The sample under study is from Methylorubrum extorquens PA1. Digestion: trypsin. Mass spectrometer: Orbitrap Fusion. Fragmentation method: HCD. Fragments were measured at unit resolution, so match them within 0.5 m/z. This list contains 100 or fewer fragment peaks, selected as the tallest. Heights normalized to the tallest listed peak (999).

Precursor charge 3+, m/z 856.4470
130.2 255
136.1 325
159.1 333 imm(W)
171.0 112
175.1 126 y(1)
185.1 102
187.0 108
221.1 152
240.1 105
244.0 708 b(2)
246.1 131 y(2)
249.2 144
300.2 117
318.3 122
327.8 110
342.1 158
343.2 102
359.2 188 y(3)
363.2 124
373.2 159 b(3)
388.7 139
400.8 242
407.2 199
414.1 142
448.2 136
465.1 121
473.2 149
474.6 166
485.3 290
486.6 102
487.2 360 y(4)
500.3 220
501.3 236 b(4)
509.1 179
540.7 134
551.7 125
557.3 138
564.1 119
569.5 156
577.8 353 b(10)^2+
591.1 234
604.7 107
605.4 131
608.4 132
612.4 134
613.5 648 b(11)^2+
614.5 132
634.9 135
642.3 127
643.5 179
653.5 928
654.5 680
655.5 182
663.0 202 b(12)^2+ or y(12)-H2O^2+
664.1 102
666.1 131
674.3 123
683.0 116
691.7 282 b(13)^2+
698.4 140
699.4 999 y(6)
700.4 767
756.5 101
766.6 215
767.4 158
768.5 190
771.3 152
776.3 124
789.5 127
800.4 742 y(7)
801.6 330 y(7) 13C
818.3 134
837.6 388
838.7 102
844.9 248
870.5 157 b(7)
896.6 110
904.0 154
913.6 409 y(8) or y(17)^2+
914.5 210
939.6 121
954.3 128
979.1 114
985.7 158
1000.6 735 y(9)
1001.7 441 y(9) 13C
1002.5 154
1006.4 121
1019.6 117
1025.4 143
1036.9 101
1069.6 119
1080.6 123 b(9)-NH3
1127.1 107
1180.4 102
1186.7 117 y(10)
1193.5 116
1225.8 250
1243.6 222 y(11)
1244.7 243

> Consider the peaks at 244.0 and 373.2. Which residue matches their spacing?
The spacing comes out at 129.2. That corresponds to glutamate (E), residue mass 129.0.

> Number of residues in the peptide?
23 amino acid residues.

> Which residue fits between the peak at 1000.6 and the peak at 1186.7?
The distance between the peaks is 186.1, which fits the residue mass of tryptophan (W), 186.1.

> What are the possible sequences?
NEEQLKQNLGAVGWSLTPDQIAR (confident, 99%)